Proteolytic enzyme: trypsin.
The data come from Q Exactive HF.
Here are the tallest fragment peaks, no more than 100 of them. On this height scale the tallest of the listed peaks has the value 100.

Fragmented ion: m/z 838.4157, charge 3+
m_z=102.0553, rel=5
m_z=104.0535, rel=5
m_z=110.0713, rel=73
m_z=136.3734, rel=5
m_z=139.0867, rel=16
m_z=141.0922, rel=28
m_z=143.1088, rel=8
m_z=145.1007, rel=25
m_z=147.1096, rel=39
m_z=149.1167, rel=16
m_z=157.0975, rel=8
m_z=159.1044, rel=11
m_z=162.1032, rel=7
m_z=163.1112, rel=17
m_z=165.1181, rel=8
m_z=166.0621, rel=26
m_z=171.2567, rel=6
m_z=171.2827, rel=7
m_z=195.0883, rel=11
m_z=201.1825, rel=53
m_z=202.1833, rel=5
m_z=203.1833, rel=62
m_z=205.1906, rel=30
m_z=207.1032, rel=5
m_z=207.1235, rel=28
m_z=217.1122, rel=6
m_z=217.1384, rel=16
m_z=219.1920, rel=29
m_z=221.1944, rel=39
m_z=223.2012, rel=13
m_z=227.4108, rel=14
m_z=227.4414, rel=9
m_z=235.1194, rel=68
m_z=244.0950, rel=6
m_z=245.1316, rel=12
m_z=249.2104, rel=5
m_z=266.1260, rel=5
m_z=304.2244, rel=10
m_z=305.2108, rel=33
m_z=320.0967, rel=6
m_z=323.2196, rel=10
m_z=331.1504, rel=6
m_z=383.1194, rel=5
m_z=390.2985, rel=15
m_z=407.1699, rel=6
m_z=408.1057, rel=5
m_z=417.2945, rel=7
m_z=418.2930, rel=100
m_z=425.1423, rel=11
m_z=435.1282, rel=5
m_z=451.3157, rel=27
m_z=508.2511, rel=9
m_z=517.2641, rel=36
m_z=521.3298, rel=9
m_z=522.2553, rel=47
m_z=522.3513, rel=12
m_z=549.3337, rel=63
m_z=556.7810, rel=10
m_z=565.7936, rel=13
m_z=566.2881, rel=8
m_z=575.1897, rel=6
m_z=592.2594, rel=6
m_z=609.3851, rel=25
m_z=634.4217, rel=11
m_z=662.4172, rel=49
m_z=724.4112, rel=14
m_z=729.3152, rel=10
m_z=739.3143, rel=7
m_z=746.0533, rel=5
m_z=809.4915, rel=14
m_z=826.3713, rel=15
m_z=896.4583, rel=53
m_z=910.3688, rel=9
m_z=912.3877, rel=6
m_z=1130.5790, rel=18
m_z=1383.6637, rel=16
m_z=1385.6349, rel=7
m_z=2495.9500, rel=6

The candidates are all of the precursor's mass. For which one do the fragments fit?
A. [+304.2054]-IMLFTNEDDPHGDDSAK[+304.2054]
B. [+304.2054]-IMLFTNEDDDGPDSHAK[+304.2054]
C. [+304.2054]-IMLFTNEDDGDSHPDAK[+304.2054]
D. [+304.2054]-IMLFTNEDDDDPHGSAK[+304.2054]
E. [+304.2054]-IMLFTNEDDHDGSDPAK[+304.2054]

Answer: A
Matched b and y ions per candidate: 13 for A, 9 for B, 9 for C, 10 for D and 9 for E.

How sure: confident
Peak assignments: 102.0553 [imm(E)] | 104.0535 [imm(M)] | 110.0713 [imm(H)] | 305.2108 [intact tag] | 390.2985 [a1+] | 418.2930 [b1+] | 425.1423 [internal-HGDD] | 451.3157 [y1+] | 508.2511 [y7-H2O++] | 517.2641 [y7++] | 522.3513 [y2+] | 549.3337 [b2+] | 556.7810 [y8-H2O++] | 565.7936 [y8++] | 609.3851 [y3+] | 634.4217 [a3+] | 662.4172 [b3+] | 724.4112 [y4+] | 809.4915 [b4+] | 896.4583 [y6+] | 1130.5790 [y8+] | 1383.6637 [b9+]